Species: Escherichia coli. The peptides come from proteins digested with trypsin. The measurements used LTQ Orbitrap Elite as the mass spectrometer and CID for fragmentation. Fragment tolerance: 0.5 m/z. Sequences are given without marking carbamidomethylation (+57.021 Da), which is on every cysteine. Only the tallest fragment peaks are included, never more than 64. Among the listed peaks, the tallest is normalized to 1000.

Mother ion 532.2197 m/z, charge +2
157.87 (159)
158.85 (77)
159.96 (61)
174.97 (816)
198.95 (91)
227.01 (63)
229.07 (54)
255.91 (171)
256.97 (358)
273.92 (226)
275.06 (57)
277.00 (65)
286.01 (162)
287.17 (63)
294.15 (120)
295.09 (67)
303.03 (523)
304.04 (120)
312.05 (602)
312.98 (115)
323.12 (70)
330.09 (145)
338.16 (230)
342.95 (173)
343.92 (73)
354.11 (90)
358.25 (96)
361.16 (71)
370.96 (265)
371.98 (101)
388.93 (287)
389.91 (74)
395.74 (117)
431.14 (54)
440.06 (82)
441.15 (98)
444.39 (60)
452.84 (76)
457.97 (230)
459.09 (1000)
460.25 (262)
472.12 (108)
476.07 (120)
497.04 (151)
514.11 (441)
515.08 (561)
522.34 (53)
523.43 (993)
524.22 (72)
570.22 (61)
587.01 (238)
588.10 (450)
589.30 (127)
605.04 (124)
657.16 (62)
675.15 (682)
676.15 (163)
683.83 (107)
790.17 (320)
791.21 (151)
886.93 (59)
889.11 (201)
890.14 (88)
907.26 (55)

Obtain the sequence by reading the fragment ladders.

With m/z 532.2197 and charge 2+, the precursor has a neutral mass of 1062.425 Da.

From a start of water plus a proton (19.018), the y ions read from the C-terminal end:
y1 174.97: +155.95 = R
y2 312.05: +137.08 = H
y3 459.09: +147.04 = F
y4 588.10: +129.01 = E
y5 675.15: +87.05 = S
y6 790.17: +115.02 = D
The last y ion falls 273.26 short of MH+, which corresponds to possibly C(+57.02) + L/I, or S + W

b series, read from the N-terminus, starting from a proton (1.007):
b2 273.92: +272.91 = possibly C(+57.02) + L/I, or S + W
b3 388.93: +115.01 = D
b4 476.07: +87.14 = S
b5 605.04: +128.97 = E
b7 889.11: +284.07 = possibly F + H, or H + M(+15.99), or K/Q + R
Spacing between the final b ion and MH+ minus water: 156.31 = R

Together the steps give [272.91 Da]DSEFHR, with each open stretch written as its mass.

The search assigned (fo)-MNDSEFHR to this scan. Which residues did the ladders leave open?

(fo)-MN accounts for the 272.91 gap (calc. 273.078).
Calculated mass 1062.419 Da; observed 1062.425 Da.

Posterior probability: 0.90
Matched peaks:
y3	459.09
precursor-H2O++	523.43
y1	174.97
y5	675.15
y2	312.05
y4	588.10
b2-NH3	256.97
y6	790.17
b3	388.93
b3-H2O	370.96
y3 M+1	460.25
b5-H2O	587.01
b4-H2O	457.97
y5++	338.16
b2	273.92
b7	889.11
b2-H2O	255.91
y5 M+1	676.15
y6 M+1	791.21
y4 M+1	589.30
b5	605.04
b4	476.07
y6++	395.74
y3-H2O	441.15
b7 M+1	890.14
b3 M+1	389.91
y5-H2O	657.16
y4-H2O	570.22